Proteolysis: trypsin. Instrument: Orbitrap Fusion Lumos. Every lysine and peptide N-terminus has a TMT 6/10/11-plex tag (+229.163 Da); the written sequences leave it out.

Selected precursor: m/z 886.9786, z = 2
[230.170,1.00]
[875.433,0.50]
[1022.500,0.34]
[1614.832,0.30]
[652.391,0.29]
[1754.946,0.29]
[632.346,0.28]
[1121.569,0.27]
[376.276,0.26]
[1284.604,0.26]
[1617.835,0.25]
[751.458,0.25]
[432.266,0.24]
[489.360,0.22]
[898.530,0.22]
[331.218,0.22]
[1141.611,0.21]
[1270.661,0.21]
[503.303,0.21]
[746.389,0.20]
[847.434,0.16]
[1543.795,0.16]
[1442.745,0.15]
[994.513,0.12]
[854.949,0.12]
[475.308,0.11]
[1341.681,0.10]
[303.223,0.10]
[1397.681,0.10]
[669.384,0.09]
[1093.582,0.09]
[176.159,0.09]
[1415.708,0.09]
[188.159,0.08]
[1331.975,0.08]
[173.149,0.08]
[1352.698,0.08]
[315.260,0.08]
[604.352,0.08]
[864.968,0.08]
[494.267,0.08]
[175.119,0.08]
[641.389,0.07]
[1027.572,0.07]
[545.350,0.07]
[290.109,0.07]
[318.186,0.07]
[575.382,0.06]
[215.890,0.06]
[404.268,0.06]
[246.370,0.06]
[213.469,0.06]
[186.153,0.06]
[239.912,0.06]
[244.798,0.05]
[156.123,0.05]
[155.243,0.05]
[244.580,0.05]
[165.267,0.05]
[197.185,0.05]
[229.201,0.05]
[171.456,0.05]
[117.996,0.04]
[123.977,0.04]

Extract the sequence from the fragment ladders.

Charge 2+ and m/z 886.9786 put the neutral mass of the precursor at 1771.943 Da.

y ladder (C-terminus first), start = water + proton (19.018):
y1 376.276: +357.258 = K(+229.16)
y2 489.360: +113.084 = L/I
y3 652.391: +163.031 = M(+31.99)
y4 751.458: +99.067 = V
y5 898.530: +147.072 = F
y6 1027.572: +129.042 = E
y7 1141.611: +114.039 = N
y8 1270.661: +129.050 = E
y10 1442.745: +172.084 = a mass that would fit A + T
Taking the last y ion from MH+ leaves 330.20 = T with the terminal +229.16

b ions, from the N-terminus, starting at a proton (1.007):
b1 331.218: +330.211 = T with the terminal +229.16
b2 432.266: +101.048 = T
b3 503.303: +71.037 = A
b4 632.346: +129.043 = E
b5 746.389: +114.043 = N
b6 875.433: +129.044 = E
b7 1022.500: +147.067 = F
b8 1121.569: +99.069 = V
b9 1284.604: +163.035 = M(+31.99)
b10 1397.681: +113.077 = L/I
End of the b ladder to MH+ - H2O: 357.26 = K(+229.16)

The sequence assigned to this spectrum is TTAENEFVM(diox)LK, and its computed mass is 1771.943 Da. The masses do not tell L from I, so that choice is not read from the ladders.

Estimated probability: 90%
Matched peaks: tag ion 230.170 | a(1) 303.223 | b(1) 331.218 | y(1) 376.276 | a(2) 404.268 | b(2) 432.266 | a(3) 475.308 | y(2) 489.360 | b(3) 503.303 | a(4) 604.352 | b(4) 632.346 | y(3) 652.391 | b(5) 746.389 | y(4) 751.458 | a(6) 847.434 | b(6) 875.433 | y(5) 898.530 | b(7) 1022.500 | y(6) 1027.572 | b(8) 1121.569 | y(7) 1141.611 | y(8) 1270.661 | b(9) 1284.604 | b(10) 1397.681 | y(10) 1442.745